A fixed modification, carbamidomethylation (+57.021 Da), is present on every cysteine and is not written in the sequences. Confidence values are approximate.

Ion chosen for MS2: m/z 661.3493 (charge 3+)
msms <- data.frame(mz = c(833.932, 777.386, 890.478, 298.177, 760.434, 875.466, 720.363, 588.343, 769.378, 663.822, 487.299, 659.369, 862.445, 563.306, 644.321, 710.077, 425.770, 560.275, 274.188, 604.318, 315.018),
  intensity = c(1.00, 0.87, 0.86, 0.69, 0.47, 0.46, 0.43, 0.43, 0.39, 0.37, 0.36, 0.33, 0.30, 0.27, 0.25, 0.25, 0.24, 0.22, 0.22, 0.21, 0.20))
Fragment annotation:
274.19: y2 +VR
487.30: y5 +GGV
588.34: y6 +T
760.43: y8 +TA
663.82: y13²⁺
720.36: y14²⁺ +L
777.39: y15²⁺ +N
833.93: y16²⁺ +L
890.48: y17²⁺ +L
298.18: b3-H2O
Assignment: TTLLNLIGCVDTATGGVVR with a sodium ion in place of a proton (+21.982 Da) (unlocalised)
Probability: 0.90
Lower-ranked matches: -
Neutral mass: 1981.026 Da

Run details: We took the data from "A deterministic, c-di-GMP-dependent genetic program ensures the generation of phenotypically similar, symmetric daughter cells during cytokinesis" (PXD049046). Taxonomy: Myxococcus xanthus. Recorded for this sample: material: cells; treatment: biotin 100 µM and cephalexin 35 µg/ml; time: 4 h; medium: 1% CTT liquid medium; extract: streptavidin enrichment of biotinylated proteins, on-bead tryptic digest. The proteins had been digested by trypsin. Data were collected with HCD fragmentation on Orbitrap Exploris 480.